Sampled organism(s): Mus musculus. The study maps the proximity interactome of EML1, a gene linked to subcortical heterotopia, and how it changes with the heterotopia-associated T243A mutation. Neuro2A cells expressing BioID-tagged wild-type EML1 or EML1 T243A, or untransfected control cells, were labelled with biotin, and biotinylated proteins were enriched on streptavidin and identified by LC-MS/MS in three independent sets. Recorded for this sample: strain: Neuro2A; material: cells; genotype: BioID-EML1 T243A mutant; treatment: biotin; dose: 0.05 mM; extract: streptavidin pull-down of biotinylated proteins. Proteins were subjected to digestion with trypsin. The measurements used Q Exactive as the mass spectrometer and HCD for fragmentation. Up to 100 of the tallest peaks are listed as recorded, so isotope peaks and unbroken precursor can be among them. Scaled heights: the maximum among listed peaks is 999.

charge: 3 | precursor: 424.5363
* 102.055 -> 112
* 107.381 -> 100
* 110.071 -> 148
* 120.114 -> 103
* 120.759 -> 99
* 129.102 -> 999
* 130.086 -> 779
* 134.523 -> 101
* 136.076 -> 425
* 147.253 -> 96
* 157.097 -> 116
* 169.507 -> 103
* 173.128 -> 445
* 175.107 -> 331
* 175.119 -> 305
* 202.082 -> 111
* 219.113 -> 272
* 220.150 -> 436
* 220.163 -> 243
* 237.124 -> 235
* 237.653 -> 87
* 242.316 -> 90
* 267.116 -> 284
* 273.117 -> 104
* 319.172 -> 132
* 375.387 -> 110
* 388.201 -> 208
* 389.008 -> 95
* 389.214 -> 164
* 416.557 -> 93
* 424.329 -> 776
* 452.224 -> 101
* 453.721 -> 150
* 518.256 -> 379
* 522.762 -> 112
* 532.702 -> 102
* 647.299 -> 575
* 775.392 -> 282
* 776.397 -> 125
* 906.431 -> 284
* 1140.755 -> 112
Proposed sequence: TTYMKEEVDR (prob. 0.99)
Modified residues: none | Theoretical neutral mass: 1270.5864 Da | Mass error: +0.6 ppm | Bond coverage: 6 of 9 | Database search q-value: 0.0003 | Termini: one end was not made by the enzyme | Order not fixed by the main ion series: T1-Y3, V8-D9
Explained peaks: y1 (175.12) | y3 (389.21) | y4 (518.26) | y5 (647.30) | y6 (775.39) | y6²⁺ (388.20) | y7 (906.43) | y7²⁺ (453.72) | y2-NH3 (273.12) | a2 (175.11) | Imm-E (102.06) | Imm-Y (136.08) | y6 isotope (776.40)